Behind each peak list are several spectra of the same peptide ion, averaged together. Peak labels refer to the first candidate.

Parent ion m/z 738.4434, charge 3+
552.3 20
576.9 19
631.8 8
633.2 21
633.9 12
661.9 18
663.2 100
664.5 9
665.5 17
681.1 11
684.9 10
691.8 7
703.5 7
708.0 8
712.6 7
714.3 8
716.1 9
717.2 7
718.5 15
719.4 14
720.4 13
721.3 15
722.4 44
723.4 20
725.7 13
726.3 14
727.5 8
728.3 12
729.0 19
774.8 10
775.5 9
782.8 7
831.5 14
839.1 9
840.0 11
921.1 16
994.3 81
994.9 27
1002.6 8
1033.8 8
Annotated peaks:
552.3 → y4
665.5 → y5
681.1 → b15-H2O²⁺
722.4 → y6
723.4 → y6 13C
831.5 → b18²⁺
994.3 → y20²⁺
Interpretation: IIPAIATSTAVVAGLLGLELYK (low)

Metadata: The biological material was derived from Rattus norvegicus. Fragment ions were generated by CID. Fragment masses are of low resolution, good to about 0.5 m/z.